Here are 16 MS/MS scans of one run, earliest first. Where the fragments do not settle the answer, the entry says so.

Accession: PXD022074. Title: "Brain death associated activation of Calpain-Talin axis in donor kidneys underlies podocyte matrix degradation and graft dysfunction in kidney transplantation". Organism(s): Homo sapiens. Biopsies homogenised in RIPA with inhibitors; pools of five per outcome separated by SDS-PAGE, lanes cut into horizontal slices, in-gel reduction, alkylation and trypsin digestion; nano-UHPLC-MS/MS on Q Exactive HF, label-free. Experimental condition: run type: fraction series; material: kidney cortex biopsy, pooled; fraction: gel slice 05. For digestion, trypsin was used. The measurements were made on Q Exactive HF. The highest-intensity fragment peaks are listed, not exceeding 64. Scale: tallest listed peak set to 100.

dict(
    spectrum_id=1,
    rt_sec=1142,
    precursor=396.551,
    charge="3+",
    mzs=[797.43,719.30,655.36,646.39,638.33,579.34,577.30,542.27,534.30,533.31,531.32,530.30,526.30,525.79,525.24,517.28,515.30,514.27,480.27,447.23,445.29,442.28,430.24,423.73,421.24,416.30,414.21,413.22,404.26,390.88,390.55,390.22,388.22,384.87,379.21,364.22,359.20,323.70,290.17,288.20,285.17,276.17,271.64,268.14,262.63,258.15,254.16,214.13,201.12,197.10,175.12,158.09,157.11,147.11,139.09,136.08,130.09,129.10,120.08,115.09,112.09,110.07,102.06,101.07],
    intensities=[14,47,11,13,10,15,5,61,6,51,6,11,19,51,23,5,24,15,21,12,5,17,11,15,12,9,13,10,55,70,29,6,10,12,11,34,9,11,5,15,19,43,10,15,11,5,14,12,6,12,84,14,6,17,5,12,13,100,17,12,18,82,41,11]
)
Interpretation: QRQELEKTR
ID confidence: good
Explained peaks:
101.07 a1
102.06 Imm-E
112.09 Imm-R-NH3
157.11 y1-H2O
158.09 y1-NH3
175.12 y1
258.15 y4-H2O^2
262.63 b4-H2O^2
268.14 b2-NH3
271.64 b4^2
276.17 y2
285.17 b2
323.70 y5^2
388.22 y6^2
390.55 prec-H2O^3
390.88 prec-NH3^3
404.26 y3
413.22 b3
414.21 int. RQE
514.27 a4
515.30 y4-H2O
525.24 b4-NH3
530.30 y8^2
533.31 y4
542.27 b4
638.33 b5-NH3
646.39 y5
655.36 b5

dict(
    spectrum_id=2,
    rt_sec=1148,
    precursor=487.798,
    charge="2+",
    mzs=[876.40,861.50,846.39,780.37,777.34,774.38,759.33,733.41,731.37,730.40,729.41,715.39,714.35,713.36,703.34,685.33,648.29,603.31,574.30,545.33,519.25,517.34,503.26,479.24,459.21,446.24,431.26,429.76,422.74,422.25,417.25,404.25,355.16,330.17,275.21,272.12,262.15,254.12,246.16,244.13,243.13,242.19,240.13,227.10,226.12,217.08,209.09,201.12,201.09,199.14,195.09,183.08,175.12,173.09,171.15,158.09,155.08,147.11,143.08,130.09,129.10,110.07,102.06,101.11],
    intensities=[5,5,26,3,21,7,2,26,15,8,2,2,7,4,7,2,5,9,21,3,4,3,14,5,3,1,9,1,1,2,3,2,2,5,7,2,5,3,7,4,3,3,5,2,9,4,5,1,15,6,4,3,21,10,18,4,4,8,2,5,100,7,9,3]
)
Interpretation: IKSELEKK
ID confidence: fair
Other possibilities: LKTDLEKK (speculative)
Different peptides fit this precursor.
Explained peaks for the first candidate:
101.11 Imm-K
102.06 Imm-E
129.10 y1-H2O
130.09 y1-NH3
147.11 y1
242.19 b2
275.21 y2
404.25 y3
422.25 y7-H2O^2
422.74 y7-NH3^2
431.26 y7^2
517.34 y4
715.39 y6-H2O
733.41 y6
861.50 y7

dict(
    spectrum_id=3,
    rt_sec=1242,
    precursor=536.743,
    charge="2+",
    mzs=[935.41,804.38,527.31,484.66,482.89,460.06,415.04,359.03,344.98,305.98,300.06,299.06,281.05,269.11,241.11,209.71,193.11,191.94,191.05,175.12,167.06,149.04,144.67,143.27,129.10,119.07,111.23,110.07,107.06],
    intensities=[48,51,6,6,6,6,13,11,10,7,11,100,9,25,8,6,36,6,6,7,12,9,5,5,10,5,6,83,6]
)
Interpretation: HMGQQQMGR
ID confidence: good
Explained peaks:
110.07 Imm-H
175.12 y1
241.11 a2
269.11 b2
804.38 y7
935.41 y8

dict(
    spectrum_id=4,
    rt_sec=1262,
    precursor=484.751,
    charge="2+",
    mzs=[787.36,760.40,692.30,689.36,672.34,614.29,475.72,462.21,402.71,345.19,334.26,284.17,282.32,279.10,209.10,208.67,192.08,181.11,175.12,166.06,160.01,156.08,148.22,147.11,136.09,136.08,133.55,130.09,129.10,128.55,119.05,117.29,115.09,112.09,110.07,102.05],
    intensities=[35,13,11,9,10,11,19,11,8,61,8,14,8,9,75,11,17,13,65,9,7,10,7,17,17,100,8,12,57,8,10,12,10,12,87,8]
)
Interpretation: AHAEYLHK
ID confidence: good
Explained peaks:
102.05 Imm-E
110.07 Imm-H
129.10 y1-H2O
130.09 y1-NH3
136.08 Imm-Y
147.11 y1
181.11 a2
209.10 b2
284.17 y2
345.19 y5^2
672.34 y5-NH3
689.36 y5
760.40 y6

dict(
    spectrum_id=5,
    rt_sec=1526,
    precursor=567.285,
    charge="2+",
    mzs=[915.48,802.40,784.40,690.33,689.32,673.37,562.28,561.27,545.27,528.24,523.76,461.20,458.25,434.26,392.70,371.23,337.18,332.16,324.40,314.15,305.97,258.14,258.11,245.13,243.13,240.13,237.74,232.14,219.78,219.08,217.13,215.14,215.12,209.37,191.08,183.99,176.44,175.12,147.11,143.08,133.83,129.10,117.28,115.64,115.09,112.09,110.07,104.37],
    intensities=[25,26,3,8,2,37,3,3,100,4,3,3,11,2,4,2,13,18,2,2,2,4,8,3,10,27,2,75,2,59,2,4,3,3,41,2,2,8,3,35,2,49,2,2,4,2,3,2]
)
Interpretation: SMLEKPTDGR
ID confidence: firm
Explained peaks:
112.09 Imm-R-NH3
175.12 y1
191.08 a2
215.12 y2-NH3
215.14 int. LE-CO
219.08 b2
232.14 y2
240.13 int. EK-H2O
243.13 int. LE
258.14 int. EK
314.15 b3-H2O
332.16 b3
337.18 y6^2
371.23 int. LEK
392.70 y7-H2O^2
458.25 y8^2
461.20 b4
523.76 y9^2
528.24 y5-NH3
545.27 y5
673.37 y6
784.40 y7-H2O
802.40 y7
915.48 y8

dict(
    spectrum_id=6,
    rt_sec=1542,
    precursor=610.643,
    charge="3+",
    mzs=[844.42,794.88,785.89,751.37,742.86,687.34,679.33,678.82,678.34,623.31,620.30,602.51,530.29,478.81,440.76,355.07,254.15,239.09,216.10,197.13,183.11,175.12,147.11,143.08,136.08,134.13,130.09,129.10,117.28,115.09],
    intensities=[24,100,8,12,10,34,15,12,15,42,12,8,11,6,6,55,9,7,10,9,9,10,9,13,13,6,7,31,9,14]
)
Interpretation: AAVSQQGEQLQTERER
ID confidence: good
Explained peaks:
115.09 a2
143.08 b2
175.12 y1
216.10 int. SQ
530.29 y8^2
623.31 y10^2
678.34 y11-H2O^2
678.82 y11-NH3^2
687.34 y11^2
742.86 y12-NH3^2
751.37 y12^2
785.89 y13-H2O^2
794.88 y13^2
844.42 y14^2

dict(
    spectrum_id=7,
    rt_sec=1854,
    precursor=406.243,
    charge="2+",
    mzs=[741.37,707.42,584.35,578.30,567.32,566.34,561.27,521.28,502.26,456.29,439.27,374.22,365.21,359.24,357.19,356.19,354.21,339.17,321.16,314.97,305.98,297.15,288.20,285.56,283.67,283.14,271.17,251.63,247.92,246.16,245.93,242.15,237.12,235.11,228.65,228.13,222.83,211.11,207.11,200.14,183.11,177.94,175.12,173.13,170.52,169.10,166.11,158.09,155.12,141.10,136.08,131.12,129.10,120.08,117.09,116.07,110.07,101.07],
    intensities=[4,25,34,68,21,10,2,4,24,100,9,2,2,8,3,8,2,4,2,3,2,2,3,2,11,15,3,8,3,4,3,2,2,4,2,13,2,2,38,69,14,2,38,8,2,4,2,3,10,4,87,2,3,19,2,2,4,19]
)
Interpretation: NLQPALR
ID confidence: firm
Explained peaks:
101.07 Imm-Q
141.10 int. PA-CO
158.09 y1-NH3
169.10 int. PA
175.12 y1
200.14 a2
211.11 b2-NH3
228.13 b2
228.65 y4^2
271.17 y2-NH3
288.20 y2
297.15 int. QPA
356.19 b3
359.24 y3
439.27 y4-NH3
456.29 y4
567.32 y5-NH3
584.35 y5

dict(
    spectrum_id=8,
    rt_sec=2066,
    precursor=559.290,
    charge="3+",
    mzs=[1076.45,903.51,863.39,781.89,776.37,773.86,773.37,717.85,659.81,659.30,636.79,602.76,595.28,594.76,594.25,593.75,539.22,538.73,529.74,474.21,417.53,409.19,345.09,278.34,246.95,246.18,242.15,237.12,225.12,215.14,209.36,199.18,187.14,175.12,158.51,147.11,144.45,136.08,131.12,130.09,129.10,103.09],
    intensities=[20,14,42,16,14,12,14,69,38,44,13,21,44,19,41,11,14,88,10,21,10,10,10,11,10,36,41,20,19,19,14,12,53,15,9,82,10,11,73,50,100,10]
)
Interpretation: LQYFRDHNNEIVK
ID confidence: good
Explained peaks:
129.10 y1-H2O
130.09 y1-NH3
136.08 Imm-Y
147.11 y1
225.12 b2-NH3
242.15 b2
246.18 y2
659.30 b10^2
717.85 y11^2
773.37 y12-NH3^2
781.89 y12^2

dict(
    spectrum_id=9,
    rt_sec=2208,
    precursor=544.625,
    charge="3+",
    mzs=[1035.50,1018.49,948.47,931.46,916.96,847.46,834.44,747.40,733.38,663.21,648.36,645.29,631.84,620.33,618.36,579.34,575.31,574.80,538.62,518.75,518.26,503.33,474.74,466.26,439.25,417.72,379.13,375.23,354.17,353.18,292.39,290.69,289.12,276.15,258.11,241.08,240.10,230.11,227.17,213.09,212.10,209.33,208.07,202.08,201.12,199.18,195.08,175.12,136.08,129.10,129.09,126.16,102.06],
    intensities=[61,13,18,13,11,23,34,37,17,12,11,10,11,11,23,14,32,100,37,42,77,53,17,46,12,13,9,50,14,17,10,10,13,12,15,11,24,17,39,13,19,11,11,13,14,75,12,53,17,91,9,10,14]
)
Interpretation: QELILSNSEDKSIR
ID confidence: firm
Explained peaks:
102.06 Imm-E
175.12 y1
199.18 int. LI-CO
201.12 int. LS
202.08 int. SN
227.17 int. LI
230.11 a2
240.10 b2-H2O
241.08 b2-NH3
258.11 b2
353.18 b3-H2O
354.17 b3-NH3
375.23 y3
417.72 y7^2
466.26 b4-H2O
474.74 y8^2
503.33 y4
518.26 y9^2
538.62 prec-H2O^3
574.80 y10^2
579.34 b5-H2O
618.36 y5
747.40 y6
834.44 y7
931.46 y8-NH3
948.47 y8
1035.50 y9

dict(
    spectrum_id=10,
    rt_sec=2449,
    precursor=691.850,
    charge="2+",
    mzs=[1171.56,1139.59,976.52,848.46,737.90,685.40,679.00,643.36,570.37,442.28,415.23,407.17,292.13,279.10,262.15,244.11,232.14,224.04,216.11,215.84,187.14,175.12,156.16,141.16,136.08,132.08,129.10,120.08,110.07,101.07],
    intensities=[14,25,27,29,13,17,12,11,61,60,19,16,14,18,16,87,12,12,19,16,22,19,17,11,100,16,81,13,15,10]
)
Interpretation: GWYQYDKPLGR
ID confidence: firm
Explained peaks:
101.07 Imm-Q
136.08 Imm-Y
175.12 y1
216.11 a2
232.14 y2
244.11 b2
279.10 int. YD
292.13 int. YQ
407.17 b3
442.28 y4
570.37 y5
685.40 y6
848.46 y7
976.52 y8
1139.59 y9

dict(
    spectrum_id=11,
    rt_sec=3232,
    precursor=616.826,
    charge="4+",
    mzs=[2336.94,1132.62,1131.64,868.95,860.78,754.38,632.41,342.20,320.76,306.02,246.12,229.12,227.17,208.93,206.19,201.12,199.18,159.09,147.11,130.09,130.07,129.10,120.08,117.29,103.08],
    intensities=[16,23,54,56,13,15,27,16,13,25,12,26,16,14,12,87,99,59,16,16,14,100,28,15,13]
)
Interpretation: LLDLSWTESC(+57.02)KPTATEPLFKK
ID confidence: good
Explained peaks:
120.08 Imm-F
129.10 y1-H2O
130.09 y1-NH3
147.11 y1
159.09 Imm-W
199.18 a2
201.12 int. LS
227.17 b2
229.12 int. LD
342.20 b3
632.41 y5
868.95 y15^2
1131.64 y10

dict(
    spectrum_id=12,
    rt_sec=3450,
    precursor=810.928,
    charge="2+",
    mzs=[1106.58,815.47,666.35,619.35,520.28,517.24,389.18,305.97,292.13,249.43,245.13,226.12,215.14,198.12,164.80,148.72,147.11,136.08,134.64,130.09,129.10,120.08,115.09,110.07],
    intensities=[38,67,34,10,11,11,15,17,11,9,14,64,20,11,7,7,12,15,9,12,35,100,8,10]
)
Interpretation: AAFPQYQPVVMLEK
ID confidence: good
Explained peaks:
115.09 a2
120.08 Imm-F
129.10 y1-H2O
130.09 y1-NH3
136.08 Imm-Y
147.11 y1
198.12 int. PQ-CO
226.12 int. PQ
245.13 int. FP
292.13 int. QY
389.18 int. PQY
517.24 int. PQYQ
520.28 y4
619.35 y5
666.35 y11^2
815.47 y7
1106.58 y9

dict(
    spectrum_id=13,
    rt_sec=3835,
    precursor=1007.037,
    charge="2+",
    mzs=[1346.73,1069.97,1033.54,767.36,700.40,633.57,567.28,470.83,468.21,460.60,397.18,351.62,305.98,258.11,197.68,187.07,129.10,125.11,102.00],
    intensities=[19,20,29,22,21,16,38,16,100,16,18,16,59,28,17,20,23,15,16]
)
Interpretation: (-17.03)-QVGEAVATLKGEFPTLQNK
ID confidence: good
Explained peaks:
129.10 y1-H2O
187.07 int. GE
258.11 int. GEA
397.18 b4
468.21 b5
567.28 b6
1033.54 y9

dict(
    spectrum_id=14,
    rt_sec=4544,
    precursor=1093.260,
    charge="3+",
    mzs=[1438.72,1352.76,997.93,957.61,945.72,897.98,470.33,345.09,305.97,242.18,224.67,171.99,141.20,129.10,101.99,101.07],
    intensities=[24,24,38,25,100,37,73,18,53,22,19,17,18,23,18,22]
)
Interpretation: VLQAGSSRPWQEVLKDMVGLDALDAQPLLK
ID confidence: tentative
Explained peaks:
101.07 Imm-Q
129.10 y1-H2O
242.18 y2-H2O
470.33 y4
897.98 b16^2
1352.76 y13
1438.72 b13

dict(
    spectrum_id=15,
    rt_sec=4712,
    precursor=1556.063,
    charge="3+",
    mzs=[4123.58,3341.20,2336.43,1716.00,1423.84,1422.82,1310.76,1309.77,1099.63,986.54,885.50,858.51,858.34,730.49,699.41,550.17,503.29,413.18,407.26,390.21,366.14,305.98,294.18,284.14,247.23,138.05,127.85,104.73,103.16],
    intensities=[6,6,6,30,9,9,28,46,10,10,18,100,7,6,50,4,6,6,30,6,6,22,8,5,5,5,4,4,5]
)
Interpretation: STETVERDNMEEDNVEESEEEGPWEPPVLPILTWPVLQSR
ID confidence: tentative
Explained peaks:
294.18 int. PPV
390.21 y3
407.26 int. PPVL
413.18 int. PWE
503.29 y4
699.41 y6
858.51 y15^2
885.50 y7
986.54 y8
1099.63 y9
1309.77 y11

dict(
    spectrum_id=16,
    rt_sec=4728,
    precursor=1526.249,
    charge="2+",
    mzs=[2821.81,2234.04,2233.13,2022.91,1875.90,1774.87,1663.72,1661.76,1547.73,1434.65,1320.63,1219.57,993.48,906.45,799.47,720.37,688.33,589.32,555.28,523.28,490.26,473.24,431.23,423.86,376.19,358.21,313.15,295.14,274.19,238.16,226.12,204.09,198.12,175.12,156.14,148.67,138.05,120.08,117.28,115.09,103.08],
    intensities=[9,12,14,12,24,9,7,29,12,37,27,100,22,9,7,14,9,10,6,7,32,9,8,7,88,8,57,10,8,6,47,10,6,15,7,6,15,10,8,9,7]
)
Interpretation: FLDMPQSPLFTLNLNTPESWMVESVR
ID confidence: firm
Explained peaks:
120.08 Imm-F
175.12 y1
198.12 int. PQ-CO
226.12 int. PQ
274.19 y2
295.14 int. PQS-H2O
313.15 int. PQS
358.21 int. PLF
376.19 b3
473.24 y4-NH3
490.26 y4
589.32 y5
720.37 y6
906.45 y7
993.48 y8
1219.57 y10
1320.63 y11
1434.65 y12
1547.73 y13
1774.87 y15
1875.90 y16
2233.13 y19